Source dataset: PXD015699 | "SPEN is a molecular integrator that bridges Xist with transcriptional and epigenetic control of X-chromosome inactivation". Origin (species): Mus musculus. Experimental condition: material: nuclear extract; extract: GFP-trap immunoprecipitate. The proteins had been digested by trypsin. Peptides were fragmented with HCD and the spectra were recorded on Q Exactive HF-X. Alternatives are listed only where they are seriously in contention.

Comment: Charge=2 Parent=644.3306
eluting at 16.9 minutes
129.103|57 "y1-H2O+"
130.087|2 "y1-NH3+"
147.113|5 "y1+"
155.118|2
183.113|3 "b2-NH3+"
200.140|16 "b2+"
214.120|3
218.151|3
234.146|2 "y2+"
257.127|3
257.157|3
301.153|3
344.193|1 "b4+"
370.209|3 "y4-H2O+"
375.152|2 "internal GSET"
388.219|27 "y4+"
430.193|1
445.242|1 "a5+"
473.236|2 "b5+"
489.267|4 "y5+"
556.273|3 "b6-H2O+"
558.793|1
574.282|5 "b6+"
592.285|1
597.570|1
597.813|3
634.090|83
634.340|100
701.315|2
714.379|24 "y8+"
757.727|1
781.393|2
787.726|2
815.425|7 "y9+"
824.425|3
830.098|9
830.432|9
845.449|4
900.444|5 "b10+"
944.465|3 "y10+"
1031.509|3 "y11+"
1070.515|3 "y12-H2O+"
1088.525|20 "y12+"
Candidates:
- AKGSETPGATPGSK (prob. 0.99)
Molecular formula: C53H90N16O21
Precursor mass error: +0.0 ppm
Explained intensity: 45%
Bond coverage: 9 of 13
Source protein: Splicing factor 3B subunit 1 (Sf3b1, Q99NB9)
Location: 239-252
Organism: Mus musculus
Measured neutral mass: 1286.647 Da